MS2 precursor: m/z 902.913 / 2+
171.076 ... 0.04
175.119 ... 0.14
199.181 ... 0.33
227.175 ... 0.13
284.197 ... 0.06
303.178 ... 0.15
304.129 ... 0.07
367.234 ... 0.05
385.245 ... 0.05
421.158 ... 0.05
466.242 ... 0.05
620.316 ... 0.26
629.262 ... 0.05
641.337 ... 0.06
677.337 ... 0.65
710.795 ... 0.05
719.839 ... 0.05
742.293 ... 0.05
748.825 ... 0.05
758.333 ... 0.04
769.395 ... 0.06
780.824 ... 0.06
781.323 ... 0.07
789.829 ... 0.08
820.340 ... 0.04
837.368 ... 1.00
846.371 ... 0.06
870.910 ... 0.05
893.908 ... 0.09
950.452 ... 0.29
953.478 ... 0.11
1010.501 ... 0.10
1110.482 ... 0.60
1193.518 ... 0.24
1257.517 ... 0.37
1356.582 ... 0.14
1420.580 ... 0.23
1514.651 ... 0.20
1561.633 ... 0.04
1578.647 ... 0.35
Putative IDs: {"LIGTYM[Oxidation]C[Carbamidomethyl]IC[Carbamidomethyl]GPGYQR": 0.99}
Modifications: oxidation on M6, carbamidomethylation on C7 and carbamidomethylation on C9
Chemical formula: C77H121N21O23S3
Calculated mass: 1803.8106 Da
Share of listed intensity explained: 90%
Bond coverage: 13 of 14
Taxon: Homo sapiens
Observed mass: 1803.811 Da
Termini: one end was not made by the enzyme
Order taken from the database: P11-G12
Peak labels:
  175.119 y1
  303.178 y2
  466.242 y3
  620.316 y5
  677.337 y6
  837.368 y7
  950.452 y8
  1110.482 y9
  1257.517 y10
  629.262 y10^2+
  1420.580 y11
  710.795 y11^2+
  1578.647 y13
  789.829 y13^2+
  846.371 y14^2+
  227.175 b2
  284.197 b3
  385.245 b4
  820.340 y7-NH3
  1193.518 y10-CH4SO
  1356.582 y11-CH4SO
  1514.651 y13-CH4SO
  1561.633 y13-NH3
  780.824 y13-H2O^2+
  781.323 y13-NH3^2+
  367.234 b4-H2O
  199.181 a2
  870.910 precursor-CH4SO^2+
  893.908 precursor-H2O^2+
  421.158 M[Oxidation]C[Carbamidomethyl]I internal

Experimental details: In terms of species, the sample is from Homo sapiens. The protease here was trypsin. Precursors were fragmented using HCD; instrument: Orbitrap Fusion Lumos.